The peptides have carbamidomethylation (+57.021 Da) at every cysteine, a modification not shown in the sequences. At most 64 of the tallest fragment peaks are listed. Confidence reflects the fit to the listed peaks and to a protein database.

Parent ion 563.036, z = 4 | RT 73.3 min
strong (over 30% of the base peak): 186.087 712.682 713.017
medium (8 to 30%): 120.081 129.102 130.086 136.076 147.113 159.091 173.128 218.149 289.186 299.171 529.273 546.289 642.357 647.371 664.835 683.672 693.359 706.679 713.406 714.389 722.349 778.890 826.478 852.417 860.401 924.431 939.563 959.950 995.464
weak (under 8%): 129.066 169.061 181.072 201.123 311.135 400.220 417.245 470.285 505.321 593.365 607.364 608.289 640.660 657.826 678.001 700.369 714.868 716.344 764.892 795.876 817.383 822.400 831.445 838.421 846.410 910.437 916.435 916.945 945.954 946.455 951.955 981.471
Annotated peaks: y1 +K at 147.113 | y2 +A at 218.149 | y3 +A at 289.186 | y4 +Q at 417.245 | y5 +E at 546.289 | y6 +F at 693.359 | y7 +E at 822.400 | y15³⁺ at 640.660 | y16³⁺ +E at 683.672 | y17³⁺ +S at 712.682 | b2 +LS at 201.123 | b9²⁺ at 608.289 | b10²⁺ +I at 664.835 | b12²⁺ +VE at 778.890 | b13²⁺ +F at 852.417 | b14²⁺ +E at 916.945 | b16³⁺ +QA at 678.001 | y1-H2O at 129.102 | y1-NH3 at 130.086 | y4-NH3 at 400.220 | a2 at 173.128 | F immonium at 120.081 | W immonium at 159.091 | y17³⁺ isotope at 713.017
Candidate sequences: {"LSEWEREREIVEFEQAAK": "almost certain"}
Bond coverage: 12 of 17 | Protein: G patch domain-containing protein 1 homolog (LOC113494288, A0A7E5VJJ0) | Position in protein: 487-504 | Observed mass: 2248.115 Da

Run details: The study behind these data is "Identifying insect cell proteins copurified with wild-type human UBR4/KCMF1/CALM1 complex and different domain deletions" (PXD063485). In terms of species, the sample is from Trichoplusia ni. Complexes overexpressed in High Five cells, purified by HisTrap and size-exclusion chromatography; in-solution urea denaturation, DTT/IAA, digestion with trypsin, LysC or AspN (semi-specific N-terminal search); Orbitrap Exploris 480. Sample details: strain: High Five cells; material: purified recombinant human UBR4/KCMF1/CALM1 complex with copurified insect proteins; extract: HisTrap affinity and size-exclusion purification. Digestion protease: trypsin. Precursors were fragmented using HCD; instrument: Orbitrap Exploris 480.